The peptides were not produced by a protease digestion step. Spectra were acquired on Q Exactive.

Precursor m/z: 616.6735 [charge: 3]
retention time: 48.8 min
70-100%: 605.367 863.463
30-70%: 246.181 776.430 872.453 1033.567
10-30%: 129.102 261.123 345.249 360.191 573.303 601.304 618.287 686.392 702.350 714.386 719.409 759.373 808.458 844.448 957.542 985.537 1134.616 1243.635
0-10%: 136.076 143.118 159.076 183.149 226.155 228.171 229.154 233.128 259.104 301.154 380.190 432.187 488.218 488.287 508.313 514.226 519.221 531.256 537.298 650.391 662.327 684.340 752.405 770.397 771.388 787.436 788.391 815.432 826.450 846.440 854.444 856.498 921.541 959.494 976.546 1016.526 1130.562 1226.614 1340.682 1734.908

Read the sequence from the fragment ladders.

Neutral precursor mass: 1846.999 Da, from m/z 616.6735 at charge 3+.

y series, C-terminal residue first, counted from water plus a proton (19.018):
y2 246.181: +227.163 = perhaps K + V (order unknown)
y3 345.249: +99.068 = V
y4 508.313: +163.064 = Y
y5 605.367: +97.054 = P
y6 719.409: +114.042 = N
y7 776.430: +57.021 = G
y8 863.463: +87.033 = S
y9 976.546: +113.083 = L/I
y10 1033.567: +57.021 = G
y11 1134.616: +101.049 = T
y? 1734.908: +600.292 = an unread stretch
The gap from the last y ion to the whole peptide (MH+) is 113.10, which corresponds to L/I

Stepping through the b ions from the N-terminus, beginning from a proton (1.007):
b? 601.304: +600.297 = an unread stretch
b? 714.386: +113.082 = L/I
b? 815.432: +101.046 = T
b? 872.453: +57.021 = G
b? 985.537: +113.084 = L/I
b? 1243.635: +258.098 = tentatively E + E
b? 1340.682: +97.047 = P

Joining the ladders at b 601.304 and y 1734.908: 487.20 = an unread stretch

Partial sequence: L[487.20 Da]LTGLSGNPYV[227.163 Da]. Any L could be I.

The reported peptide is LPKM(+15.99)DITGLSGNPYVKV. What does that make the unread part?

487.20: PKM(+15.99)D, 487.210 by calculation
227.163: KV, 227.163 by calculation
The whole peptide comes to 1846.986 Da, against 1846.999 measured.

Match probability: 99%
Interpreted peaks: 246.181 y2; 345.249 y3; 508.313 y4; 605.367 y5; 719.409 y6; 776.430 y7; 863.463 y8; 976.546 y9; 1033.567 y10; 1134.616 y11; 1734.908 y16; 601.304 b5; 301.154 b5++; 714.386 b6; 815.432 b7; 872.453 b8; 985.537 b9; 1243.635 b12; 1340.682 b13; 228.171 y2-H2O; 229.154 y2-NH3; 846.440 y8-NH3; 650.391 b6-CH4SO; 808.458 b8-CH4SO; 854.444 b8-H2O; 921.541 b9-CH4SO; 1226.614 b12-NH3; 183.149 a2; 573.303 a5; 686.392 a6; 787.436 a7; 957.542 a9; 159.076 TG internal; 226.155 PK internal; 233.128 PY-CO internal; 259.104 SGN internal; 261.123 PY internal; 360.191 PYV internal; 432.187 GNPY internal; 488.218 PKM(+15.99)D internal; 488.287 PYVK internal; 702.350 PKM(+15.99)DIT internal; 136.076 imm. Y